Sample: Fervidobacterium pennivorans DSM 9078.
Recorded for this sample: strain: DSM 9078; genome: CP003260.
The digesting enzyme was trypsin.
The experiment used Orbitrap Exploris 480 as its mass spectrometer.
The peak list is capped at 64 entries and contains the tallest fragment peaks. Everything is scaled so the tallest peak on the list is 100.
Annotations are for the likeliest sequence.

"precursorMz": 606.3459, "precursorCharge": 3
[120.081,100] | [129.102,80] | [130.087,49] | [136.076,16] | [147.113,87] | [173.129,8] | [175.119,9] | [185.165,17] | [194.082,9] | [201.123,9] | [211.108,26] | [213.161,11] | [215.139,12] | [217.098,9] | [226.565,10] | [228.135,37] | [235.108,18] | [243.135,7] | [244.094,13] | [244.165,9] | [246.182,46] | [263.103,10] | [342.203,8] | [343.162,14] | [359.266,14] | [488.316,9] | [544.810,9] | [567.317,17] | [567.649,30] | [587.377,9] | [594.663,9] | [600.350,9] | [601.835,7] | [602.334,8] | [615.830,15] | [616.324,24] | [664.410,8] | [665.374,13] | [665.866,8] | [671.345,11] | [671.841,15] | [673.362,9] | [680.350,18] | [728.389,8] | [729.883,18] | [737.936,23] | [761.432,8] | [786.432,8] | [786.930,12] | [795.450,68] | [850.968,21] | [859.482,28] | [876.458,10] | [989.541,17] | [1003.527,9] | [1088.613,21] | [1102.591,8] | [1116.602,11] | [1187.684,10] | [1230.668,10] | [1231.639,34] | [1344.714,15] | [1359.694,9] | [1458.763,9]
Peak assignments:
immonium F	120.08
y1-H2O	129.10
y1-NH3	130.09
y1	147.11
int. LV-CO	185.17
b2-NH3	211.11
int. LV	213.16
int. EI-CO	215.14
b2	228.14
int. DF-CO	235.11
int. EI	243.14
int. QD	244.09
y2	246.18
int. DF	263.10
int. DLL	342.20
b3	343.16
y3	359.27
y5	587.38
y10 2+	600.35
b10 2+	615.83
y11 2+	664.41
b12 2+	729.88
y12 2+	737.94
b13 2+	786.43
y13-NH3 2+	786.93
y13 2+	795.45
y14-NH3 2+	850.97
y14 2+	859.48
b12	1458.76
Top hit: VQDFKDRDLLVEIVK
Reliability: 0.99
Mods: none; Formula: C82H137N21O25; Calculated mass: 1816.0094 Da; Explained intensity: 64%; Backbone bonds with an ion: 9 of 14; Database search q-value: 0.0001; Taxon: Fervidobacterium pennivorans; Order not shown by the fragments: D6-L10, V11-E12